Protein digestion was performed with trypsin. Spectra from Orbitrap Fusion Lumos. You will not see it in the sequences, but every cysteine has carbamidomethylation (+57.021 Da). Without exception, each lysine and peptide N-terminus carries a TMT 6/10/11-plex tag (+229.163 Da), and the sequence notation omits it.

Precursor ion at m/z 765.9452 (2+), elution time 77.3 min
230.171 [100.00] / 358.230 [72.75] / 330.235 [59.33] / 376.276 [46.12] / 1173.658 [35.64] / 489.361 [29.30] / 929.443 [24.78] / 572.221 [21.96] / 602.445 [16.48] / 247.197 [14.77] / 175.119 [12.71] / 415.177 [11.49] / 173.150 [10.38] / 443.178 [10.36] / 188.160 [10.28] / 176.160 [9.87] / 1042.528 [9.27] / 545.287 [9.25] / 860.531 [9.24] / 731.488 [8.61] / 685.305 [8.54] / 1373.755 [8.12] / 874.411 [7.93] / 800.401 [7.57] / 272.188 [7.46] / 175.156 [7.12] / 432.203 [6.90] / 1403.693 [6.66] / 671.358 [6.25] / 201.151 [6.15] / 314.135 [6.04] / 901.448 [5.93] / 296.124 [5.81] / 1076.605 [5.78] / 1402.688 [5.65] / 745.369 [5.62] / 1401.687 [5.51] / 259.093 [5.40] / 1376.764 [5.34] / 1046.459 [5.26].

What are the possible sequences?
#1 QPSEEEIIK 0.99

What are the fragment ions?
intact tag = 230.171; internal-EE = 259.093; internal-PSE-H2O = 296.124; internal-PSE = 314.135; a(1) = 330.235; b(1) = 358.230; y(1) = 376.276; internal-PSEE = 443.178; y(2) = 489.361; internal-PSEEE = 572.221; y(3) = 602.445; b(4) = 671.358; internal-PSEEEI = 685.305; y(4) = 731.488; b(5) = 800.401; y(5) = 860.531; a(6) = 901.448; b(6) = 929.443; b(7) = 1042.528; y(7) = 1076.605; y(8) = 1173.658

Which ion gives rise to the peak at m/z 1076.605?
m/z 1076.605 = y(7); the last 7 residues (SEEEIIK), charge 1+.

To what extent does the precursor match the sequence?
Error +3.4 ppm vs. calculated m/z 765.9426.